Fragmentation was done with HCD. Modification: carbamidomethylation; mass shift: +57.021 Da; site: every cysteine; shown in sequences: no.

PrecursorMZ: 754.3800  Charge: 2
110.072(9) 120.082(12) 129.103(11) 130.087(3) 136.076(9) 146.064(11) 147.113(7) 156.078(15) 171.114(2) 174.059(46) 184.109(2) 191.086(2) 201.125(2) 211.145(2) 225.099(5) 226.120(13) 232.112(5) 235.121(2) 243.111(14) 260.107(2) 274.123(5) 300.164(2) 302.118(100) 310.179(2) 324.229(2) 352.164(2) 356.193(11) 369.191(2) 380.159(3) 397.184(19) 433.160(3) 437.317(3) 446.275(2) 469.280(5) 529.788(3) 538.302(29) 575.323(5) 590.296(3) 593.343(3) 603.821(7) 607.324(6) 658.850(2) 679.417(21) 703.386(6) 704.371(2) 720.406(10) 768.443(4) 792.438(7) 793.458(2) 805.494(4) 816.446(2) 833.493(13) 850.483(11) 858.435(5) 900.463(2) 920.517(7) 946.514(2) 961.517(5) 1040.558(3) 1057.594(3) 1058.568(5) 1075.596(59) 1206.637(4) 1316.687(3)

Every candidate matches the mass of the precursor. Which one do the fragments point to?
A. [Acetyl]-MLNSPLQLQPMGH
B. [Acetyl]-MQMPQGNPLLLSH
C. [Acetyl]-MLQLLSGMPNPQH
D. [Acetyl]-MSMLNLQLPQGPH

Result: B, [Acetyl]-MQMPQGNPLLLSH. Matches among the b and y ions: 2 for A, 14 for B, 2 for C and 2 for D.

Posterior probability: 0.99
Explained peaks: {"110.072": "imm(H)", "146.064": "a1", "156.078": "y1", "174.059": "b1", "201.125": "internal-LS", "211.145": "internal-PL", "225.099": "y2-H2O", "226.120": "internal-PQ", "232.112": "internal-QM-CO", "243.111": "y2", "260.107": "internal-QM", "274.123": "a2", "302.118": "b2", "324.229": "internal-PLL", "356.193": "y3", "397.184": "internal-PQGN", "433.160": "b3", "437.317": "internal-PLLL", "469.280": "y4", "529.788": "y10-NH3 2+", "538.302": "y10 2+", "603.821": "y11 2+", "607.324": "internal-PQGNPL", "658.850": "y12-H2O 2+", "679.417": "y6", "793.458": "y7", "850.483": "y8", "961.517": "y9-NH3", "1057.594": "y10-H2O", "1058.568": "y10-NH3", "1075.596": "y10", "1206.637": "y11", "1316.687": "y12-H2O"}